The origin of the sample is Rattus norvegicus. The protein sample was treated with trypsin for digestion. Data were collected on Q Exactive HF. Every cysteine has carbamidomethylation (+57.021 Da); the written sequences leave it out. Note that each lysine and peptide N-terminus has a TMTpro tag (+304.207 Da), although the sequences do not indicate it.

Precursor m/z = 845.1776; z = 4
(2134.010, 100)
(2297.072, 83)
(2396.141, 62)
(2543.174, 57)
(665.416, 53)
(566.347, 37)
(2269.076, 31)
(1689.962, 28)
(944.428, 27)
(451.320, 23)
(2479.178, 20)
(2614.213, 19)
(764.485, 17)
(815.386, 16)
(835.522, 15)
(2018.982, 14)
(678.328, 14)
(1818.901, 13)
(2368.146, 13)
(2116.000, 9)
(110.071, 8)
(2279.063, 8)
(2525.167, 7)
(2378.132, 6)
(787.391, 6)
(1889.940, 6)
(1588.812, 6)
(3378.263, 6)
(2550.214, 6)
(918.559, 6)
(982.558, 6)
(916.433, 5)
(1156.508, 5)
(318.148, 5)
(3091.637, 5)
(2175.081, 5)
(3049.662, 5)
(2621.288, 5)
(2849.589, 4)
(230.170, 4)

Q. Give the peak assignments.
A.
| m/z | ion |
|---|---|
| 451.320 | y1 |
| 566.347 | y2 |
| 665.416 | y3 |
| 764.485 | y4 |
| 835.522 | y5 |
| 982.558 | y6 |
| 678.328 | b3 |
| 815.386 | b4 |
| 944.428 | b5 |
| 1156.508 | b7 |
| 1588.812 | b8 |
| 1818.901 | b10 |
| 1889.940 | b11 |
| 2018.982 | b12 |
| 2134.010 | b13 |
| 2297.072 | b14 |
| 2396.141 | b15 |
| 2543.174 | b16 |
| 2614.213 | b17 |
| 918.559 | y6-CH4SO |
| 2116.000 | b13-H2O |
| 2279.063 | b14-H2O |
| 2378.132 | b15-H2O |
| 2479.178 | b16-CH4SO |
| 2525.167 | b16-H2O |
| 2550.214 | b17-CH4SO |
| 787.391 | a4 |
| 916.433 | a5 |
| 2269.076 | a14 |
| 2368.146 | a15 |
| 318.148 | internal VM(+15.99)A |
| 110.071 | immonium H |

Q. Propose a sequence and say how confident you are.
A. EEDHEPDKTEAEDYVM(+15.99)AVVDK
Estimated confidence: secure, 99%

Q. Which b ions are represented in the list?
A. b3, b4, b5, b7, b8, b10, b11, b12, b13, b14, b15, b16 and b17.

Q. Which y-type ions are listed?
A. y1, y2, y3, y4, y5 and y6.

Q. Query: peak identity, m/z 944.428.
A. At m/z 944.428 the ion is b5, which denotes the first 5 residues (EEDHE), charge 1+.

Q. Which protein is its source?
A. Microtubule-associated protein 1B (Map1b, P15205), residues 1025 to 1045.